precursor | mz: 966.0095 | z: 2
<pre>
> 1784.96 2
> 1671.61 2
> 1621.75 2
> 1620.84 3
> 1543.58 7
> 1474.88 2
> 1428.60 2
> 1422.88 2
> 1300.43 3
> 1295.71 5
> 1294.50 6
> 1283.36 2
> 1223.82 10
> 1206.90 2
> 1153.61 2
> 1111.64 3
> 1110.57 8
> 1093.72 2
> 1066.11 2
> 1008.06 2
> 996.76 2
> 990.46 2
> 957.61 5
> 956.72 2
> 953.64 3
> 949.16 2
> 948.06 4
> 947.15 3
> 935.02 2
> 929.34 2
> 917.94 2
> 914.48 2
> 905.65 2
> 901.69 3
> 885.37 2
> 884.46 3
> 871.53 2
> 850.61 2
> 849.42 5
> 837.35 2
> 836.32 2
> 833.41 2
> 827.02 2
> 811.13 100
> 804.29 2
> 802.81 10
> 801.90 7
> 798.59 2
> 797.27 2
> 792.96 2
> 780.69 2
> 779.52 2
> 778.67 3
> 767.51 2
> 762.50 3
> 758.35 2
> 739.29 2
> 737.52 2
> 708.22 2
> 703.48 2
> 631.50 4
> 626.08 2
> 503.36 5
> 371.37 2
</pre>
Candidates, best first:
1. YFPTQALNFAFKDQIK	confident
PTMs: none
Calculated monoisotopic mass: 1929.9989 Da
Matched intensity: 64%
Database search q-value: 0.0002
Measured neutral mass: 1930.004 Da
Labelled peaks: 503.36 (y4), 631.50 (y5), 778.67 (y6), 849.42 (y7), 1110.57 (y9), 1223.82 (y10), 1294.50 (y11), 762.50 (y13^2), 1620.84 (y14), 811.13 (y14^2), 1153.61 (b10), 1300.43 (b11), 1428.60 (b12), 1543.58 (b13), 1671.61 (b14), 802.81 (y14-NH3^2), 779.52 (y6 13C), 850.61 (y7 13C), 1111.64 (y9 13C), 1621.75 (y14 13C)

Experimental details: The study's record names Bathymodiolus thermophilus and Bathymodiolus azoricus. Sample conditions: material: gill tissue. Proteolysis: trypsin. Fragments were measured at unit resolution, so match them within 0.5 m/z.